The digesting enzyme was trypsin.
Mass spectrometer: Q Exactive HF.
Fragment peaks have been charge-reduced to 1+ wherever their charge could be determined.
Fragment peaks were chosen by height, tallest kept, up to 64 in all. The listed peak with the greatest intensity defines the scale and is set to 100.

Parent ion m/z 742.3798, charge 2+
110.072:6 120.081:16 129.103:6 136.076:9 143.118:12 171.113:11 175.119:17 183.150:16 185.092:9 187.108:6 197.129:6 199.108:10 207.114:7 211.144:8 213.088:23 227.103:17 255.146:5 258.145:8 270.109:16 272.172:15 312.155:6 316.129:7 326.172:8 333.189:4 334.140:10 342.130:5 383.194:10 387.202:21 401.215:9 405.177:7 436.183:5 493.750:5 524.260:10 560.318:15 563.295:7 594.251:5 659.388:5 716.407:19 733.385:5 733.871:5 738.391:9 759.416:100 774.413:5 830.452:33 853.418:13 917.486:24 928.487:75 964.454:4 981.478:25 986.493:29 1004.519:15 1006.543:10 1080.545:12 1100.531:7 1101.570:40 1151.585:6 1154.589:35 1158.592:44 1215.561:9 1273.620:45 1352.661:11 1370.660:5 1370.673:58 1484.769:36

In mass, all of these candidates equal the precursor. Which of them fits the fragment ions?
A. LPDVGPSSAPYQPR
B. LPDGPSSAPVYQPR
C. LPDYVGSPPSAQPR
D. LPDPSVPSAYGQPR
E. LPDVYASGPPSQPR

Option B, LPDGPSSAPVYQPR. Counting the matched b and y ions gives 8 for A, 14 for B, 7 for C, 7 for D and 8 for E.

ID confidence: almost certain
What each peak is:
- 136.076: imm. Y
- 175.119: y1
- 183.150: a2
- 185.092: int(PS)
- 197.129: int(PV)
- 211.144: b2
- 213.088: int(PD)
- 255.146: y2-NH3
- 270.109: int(PDG)
- 272.172: y2
- 326.172: b3
- 383.194: b4
- 563.295: y4
- 733.871: parent-NH3++
- 759.416: y6
- 830.452: y7
- 917.486: y8
- 1004.519: y9
- 1101.570: y10
- 1158.592: y11
- 1273.620: y12
- 1352.661: y13-H2O
- 1370.673: y13